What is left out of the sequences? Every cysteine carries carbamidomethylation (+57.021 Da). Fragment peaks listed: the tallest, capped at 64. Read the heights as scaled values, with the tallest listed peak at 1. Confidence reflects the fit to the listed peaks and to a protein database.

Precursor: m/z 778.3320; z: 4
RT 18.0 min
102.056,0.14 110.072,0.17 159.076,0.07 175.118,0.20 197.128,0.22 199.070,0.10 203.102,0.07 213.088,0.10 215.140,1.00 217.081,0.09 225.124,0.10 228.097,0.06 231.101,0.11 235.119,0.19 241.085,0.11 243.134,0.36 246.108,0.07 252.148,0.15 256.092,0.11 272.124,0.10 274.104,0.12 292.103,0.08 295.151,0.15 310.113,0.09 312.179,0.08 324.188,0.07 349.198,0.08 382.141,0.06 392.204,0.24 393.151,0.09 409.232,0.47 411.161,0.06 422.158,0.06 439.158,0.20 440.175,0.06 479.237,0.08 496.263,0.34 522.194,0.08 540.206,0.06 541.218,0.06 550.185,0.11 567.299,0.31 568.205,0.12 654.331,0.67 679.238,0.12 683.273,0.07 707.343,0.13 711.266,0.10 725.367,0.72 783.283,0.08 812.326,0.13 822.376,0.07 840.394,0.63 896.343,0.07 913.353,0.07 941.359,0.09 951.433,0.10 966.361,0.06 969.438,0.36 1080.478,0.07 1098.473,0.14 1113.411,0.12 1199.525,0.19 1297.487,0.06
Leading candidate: ELVGDTGSQEGDHEPSGSETEEDASASPHR
Est. probability: 90%
Competing matches: none
Formula: C123H188N38O57
Explained intensity: 74%
Protein: Uncharacterized protein (A0A5F9DDT9)
Residues: 50-79
Organism: Oryctolagus cuniculus
Neutral mass: 3109.299 Da
Labelled peaks: a2 215.140, y7 725.367, y6 654.331, y8 840.394, y3 409.232, b2 243.134, y9 969.438, y4 496.263, y5 567.299, y3-NH3 392.204, internal EGDH 439.158, y1 175.118, internal PH 235.119, y11 1199.525, Imm-H 110.072, y2-NH3 295.151, y10 1098.473, a1 102.056, internal GDT 274.104, internal GDT-H2O 256.092, y9-H2O 951.433, internal DT-H2O 199.070, internal VGD 272.124, b2-H2O 225.124, internal DT 217.081, internal GDH 310.113, y4-NH3 479.237, y2 312.179, y8-H2O 822.376, internal TGS 246.108, b3-H2O 324.188, y10-H2O 1080.478, internal TG 159.076, internal TGS-H2O 228.097

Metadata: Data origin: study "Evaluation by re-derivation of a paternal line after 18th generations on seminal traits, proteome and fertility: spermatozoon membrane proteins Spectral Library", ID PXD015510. The sample material stems from Oryctolagus cuniculus cuniculus. Conditions of this sample: strain: paternal line R; material: spermatozoa. Proteins were proteolysed with trypsin. Spectra were acquired on TripleTOF 5600.